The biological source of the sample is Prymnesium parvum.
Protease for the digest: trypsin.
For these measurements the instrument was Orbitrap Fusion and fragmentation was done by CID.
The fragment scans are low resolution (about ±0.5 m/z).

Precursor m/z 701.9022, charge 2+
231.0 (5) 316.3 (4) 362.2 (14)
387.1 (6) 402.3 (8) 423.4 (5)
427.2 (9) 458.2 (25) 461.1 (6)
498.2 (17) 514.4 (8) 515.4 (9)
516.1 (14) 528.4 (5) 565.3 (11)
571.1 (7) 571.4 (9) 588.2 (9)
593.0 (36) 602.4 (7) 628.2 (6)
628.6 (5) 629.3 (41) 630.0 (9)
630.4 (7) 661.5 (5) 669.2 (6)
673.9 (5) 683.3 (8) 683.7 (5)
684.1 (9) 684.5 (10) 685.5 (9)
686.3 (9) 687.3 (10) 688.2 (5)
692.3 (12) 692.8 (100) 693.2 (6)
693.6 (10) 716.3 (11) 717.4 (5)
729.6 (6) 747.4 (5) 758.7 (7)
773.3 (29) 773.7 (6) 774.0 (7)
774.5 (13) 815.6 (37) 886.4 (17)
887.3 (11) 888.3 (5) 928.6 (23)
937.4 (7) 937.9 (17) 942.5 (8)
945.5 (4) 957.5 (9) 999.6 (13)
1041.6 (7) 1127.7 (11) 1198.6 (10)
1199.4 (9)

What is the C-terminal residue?
That is lysine (K).

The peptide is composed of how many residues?
14 residues in total.

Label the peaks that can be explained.
- y3, 362.2
- y6, 687.3
- y8, 815.6
- y9, 928.6
- y10, 999.6
- y12, 1127.7
- b6, 588.2
- b8, 716.3
- b10, 942.5
- b11, 1041.6
- b4-NH3, 387.1
- b5-NH3, 458.2
- b6-NH3, 571.4
- b7-NH3, 628.2
- prec-H2O^2, 692.8
- y6+i, 688.2
- b8+i, 717.4

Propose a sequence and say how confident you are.
QFGAALGALIVSQK
Match probability: 99%

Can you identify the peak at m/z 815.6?
You are looking at y8 at m/z 815.6, which corresponds to the last 8 residues (GALIVSQK), charge 1+.

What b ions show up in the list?
b6, b8, b10 and b11.

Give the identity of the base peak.
The identity of the m/z 692.8 peak is prec-H2O^2: the whole peptide after loss of water.